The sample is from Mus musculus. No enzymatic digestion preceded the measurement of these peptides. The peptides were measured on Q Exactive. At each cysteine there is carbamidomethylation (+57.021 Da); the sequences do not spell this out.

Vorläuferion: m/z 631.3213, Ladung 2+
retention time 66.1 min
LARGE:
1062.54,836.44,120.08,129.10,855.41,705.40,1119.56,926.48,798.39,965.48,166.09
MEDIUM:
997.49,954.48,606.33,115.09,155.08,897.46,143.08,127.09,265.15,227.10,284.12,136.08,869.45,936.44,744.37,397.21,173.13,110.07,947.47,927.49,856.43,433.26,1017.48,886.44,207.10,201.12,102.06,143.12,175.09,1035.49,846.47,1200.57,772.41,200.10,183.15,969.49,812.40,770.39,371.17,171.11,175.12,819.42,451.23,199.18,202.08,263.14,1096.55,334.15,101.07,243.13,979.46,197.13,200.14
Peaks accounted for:
1062.54: y9
836.44: y7
120.08: imm. F
705.40: y6
1119.56: y10
965.48: y8
166.09: y1
997.49: b10
606.33: y5
115.09: a2
155.08: internal GP
143.08: b2
127.09: internal GP-CO
265.15: y2
227.10: internal PE
284.12: internal GPE
947.47: y8-H2O
102.06: imm. E
200.10: b3
969.49: a10
812.40: b8
819.42: y7-NH3
1096.55: b11
101.07: imm. Q
Peptide: AAGPEMVRGQVF
Posterior probability: 0.99
Precursor error: -0.4 ppm
Share of listed intensity explained: 51%
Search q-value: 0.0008
Order taken from the database: G9-Q10